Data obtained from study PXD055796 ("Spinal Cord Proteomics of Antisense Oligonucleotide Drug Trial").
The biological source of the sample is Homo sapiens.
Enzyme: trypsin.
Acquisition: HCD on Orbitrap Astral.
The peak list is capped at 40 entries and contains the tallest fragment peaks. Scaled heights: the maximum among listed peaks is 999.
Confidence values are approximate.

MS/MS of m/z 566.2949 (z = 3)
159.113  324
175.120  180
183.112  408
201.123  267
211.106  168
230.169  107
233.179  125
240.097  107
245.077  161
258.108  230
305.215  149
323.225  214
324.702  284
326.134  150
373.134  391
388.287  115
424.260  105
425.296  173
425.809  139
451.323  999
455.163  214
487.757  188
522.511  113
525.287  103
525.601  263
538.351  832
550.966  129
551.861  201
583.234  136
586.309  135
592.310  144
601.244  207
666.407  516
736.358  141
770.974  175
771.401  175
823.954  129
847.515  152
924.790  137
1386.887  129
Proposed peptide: EVDEQMLSVQSK[TMTpro]
P(correct): 85%
Next best: something unlisted [15%]
Modified residues: a TMTpro tag on K12; Formula: C65[13C]7H122N16[15N]2O26S; Monoisotopic mass: 1695.8674 Da; Mass error: -2.7 ppm; Explained intensity: 45%; Source protein: Tubulin beta-4A chain (TUBB4A, P04350); Taxon: Homo sapiens
Labelled peaks: y1 (451.32) | y2 (538.35) | y3 (666.41) | b5 (601.24) | y3-H2O 2+ (324.70) | b2-H2O (211.11) | b3-H2O (326.13) | b5-H2O (583.23) | a2 (201.12) | internal DEQ (373.13) | cleaved tag (305.22)